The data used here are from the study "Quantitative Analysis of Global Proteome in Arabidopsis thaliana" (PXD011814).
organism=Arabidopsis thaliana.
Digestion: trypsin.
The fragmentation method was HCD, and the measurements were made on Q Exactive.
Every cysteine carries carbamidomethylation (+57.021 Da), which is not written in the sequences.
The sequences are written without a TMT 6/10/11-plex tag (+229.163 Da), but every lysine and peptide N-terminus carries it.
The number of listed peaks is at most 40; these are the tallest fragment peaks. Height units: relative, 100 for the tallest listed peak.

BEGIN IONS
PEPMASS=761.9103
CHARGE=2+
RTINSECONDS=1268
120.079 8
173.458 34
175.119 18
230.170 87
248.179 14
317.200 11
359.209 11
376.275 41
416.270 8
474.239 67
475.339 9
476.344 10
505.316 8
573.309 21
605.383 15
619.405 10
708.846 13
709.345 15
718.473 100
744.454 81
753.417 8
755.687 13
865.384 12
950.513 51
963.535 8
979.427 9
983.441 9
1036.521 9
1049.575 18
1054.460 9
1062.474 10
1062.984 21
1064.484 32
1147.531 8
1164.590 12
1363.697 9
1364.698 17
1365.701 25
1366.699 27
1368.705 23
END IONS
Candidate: EDVPSNFEK
Estimated probability: 99%
Chemical formula: C62[13C]8H109N13[15N]2O22
Bonds covered: 5 of 8
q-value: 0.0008
Measured neutral mass: 1521.806 Da
Order not fixed by the main ion series: P4-F7
Peak assignments:
| m/z | ion |
|---|---|
| 120.079 | F immonium |
| 230.170 | whole tag |
| 359.209 | b1 |
| 376.275 | y1 |
| 474.239 | b2 |
| 505.316 | y2 |
| 573.309 | b3 |
| 950.513 | y6 |
| 1049.575 | y7 |
| 1147.531 | b8 |
| 1164.590 | y8 |